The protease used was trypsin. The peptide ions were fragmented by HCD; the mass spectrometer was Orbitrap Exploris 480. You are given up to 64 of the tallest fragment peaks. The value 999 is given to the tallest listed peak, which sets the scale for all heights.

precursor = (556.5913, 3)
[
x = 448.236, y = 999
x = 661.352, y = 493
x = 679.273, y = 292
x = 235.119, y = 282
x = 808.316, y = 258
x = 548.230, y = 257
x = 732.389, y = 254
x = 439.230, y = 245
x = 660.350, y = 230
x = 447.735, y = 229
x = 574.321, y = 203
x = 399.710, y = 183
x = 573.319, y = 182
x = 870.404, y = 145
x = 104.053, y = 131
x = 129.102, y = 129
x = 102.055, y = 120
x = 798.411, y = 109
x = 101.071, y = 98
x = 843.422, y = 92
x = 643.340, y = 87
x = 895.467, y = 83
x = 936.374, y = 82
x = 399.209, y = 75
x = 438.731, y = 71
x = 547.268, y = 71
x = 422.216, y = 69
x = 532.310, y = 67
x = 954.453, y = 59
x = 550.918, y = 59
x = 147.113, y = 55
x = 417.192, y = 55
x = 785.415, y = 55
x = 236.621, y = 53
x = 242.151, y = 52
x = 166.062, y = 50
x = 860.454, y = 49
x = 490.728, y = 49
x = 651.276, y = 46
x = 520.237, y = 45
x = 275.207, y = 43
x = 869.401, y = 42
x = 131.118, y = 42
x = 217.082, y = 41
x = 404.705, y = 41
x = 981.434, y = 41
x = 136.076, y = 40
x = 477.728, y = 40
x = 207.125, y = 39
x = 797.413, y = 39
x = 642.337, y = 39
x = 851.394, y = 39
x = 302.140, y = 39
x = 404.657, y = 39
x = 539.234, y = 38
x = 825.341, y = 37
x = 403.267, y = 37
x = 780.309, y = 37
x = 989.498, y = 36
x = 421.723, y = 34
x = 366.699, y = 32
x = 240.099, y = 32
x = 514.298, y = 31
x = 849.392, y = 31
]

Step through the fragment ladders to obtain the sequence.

Precursor at m/z 556.5913 and 3+, hence neutral mass 1666.752 Da.

y ladder as read from the C-terminus, with water plus a proton (19.018) as the base:
y1 147.113: +128.095 = K
y2 275.207: +128.094 = K
y3 403.267: +128.060 = Q
y4 532.310: +129.043 = E
y5 661.352: +129.042 = E
y6 732.389: +71.037 = A
y7 860.454: +128.065 = Q
y8 989.498: +129.044 = E
How far from the last y ion to MH+? 678.26 = an open gap

b series, read from the N-terminus, beginning at a proton (1.007):
b 417.192: +416.185 = an open gap
b 548.230: +131.038 = M
b 679.273: +131.043 = M
b 808.316: +129.043 = E
b 936.374: +128.058 = Q

What the steps support is (416.185 Da)MMEQAEEQKK; they leave the rest open.

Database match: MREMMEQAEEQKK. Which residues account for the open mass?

Gap 416.185 -> MRE (416.184)
The whole peptide comes to 1666.748 Da, against 1666.752 measured.

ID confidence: very strong
Annotation:
101.071 → imm Q
102.055 → imm E
104.053 → imm M
129.102 → y1-H2O
147.113 → y1
275.207 → y2
366.699 → y6++
403.267 → y3
404.657 → b6++
417.192 → b3
421.723 → y7-H2O++
422.216 → y7-NH3++
514.298 → y4-H2O
520.237 → a4
532.310 → y4
548.230 → b4
550.918 → parent-NH3+++
643.340 → y5-H2O
651.276 → a5
661.352 → y5
679.273 → b5
732.389 → y6
808.316 → b6
843.422 → y7-NH3
860.454 → y7
936.374 → b7
989.498 → y8